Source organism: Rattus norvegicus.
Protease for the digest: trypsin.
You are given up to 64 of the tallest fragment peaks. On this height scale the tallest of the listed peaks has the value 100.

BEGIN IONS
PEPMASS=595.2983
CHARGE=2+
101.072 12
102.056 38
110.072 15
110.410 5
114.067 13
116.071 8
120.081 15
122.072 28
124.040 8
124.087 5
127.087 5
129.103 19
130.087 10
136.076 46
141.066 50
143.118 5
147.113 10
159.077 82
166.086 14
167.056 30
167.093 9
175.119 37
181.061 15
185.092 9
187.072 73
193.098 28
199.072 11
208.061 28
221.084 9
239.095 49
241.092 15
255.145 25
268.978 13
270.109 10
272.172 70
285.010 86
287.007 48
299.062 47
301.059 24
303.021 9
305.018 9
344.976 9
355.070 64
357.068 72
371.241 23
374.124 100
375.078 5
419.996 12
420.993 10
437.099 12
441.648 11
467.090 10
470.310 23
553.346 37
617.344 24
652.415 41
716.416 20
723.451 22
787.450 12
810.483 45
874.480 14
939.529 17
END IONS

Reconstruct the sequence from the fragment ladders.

Since the precursor at m/z 595.2983 has charge 2+, its neutral mass is 1188.582 Da.

y ions in order from the C-terminus, measured from water plus a proton (19.018):
y1 175.119: +156.101 = R
y2 272.172: +97.053 = P
y3 371.241: +99.069 = V
y4 470.310: +99.069 = V
y5 617.344: +147.034 = M(+15.99)
y6 716.416: +99.072 = V
y7 787.450: +71.034 = A
y8 874.480: +87.030 = S
What remains between the final y ion and the whole peptide (MH+)? 315.11 = a gap that fits E + W (order open)

Together the steps give <gap 315.11>SAVM[Oxidation]VVPR, with each open stretch written as its mass.

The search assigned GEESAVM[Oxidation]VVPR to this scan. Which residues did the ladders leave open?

315.11: GEE, 315.107 by calculation
Peptide mass: 1188.581 Da (calculated).

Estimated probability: 99%
Peak annotations: y1 at 175.119; y2 at 272.172; y3 at 371.241; y4 at 470.310; y5 at 617.344; y6 at 716.416; y7 at 787.450; y8 at 874.480; b2 at 187.072; y2-NH3 at 255.145; y5-CH4SO at 553.346; y6-CH4SO at 652.415; y7-CH4SO at 723.451; y8-CH4SO at 810.483; y9-CH4SO at 939.529; a2 at 159.077; imm E at 102.056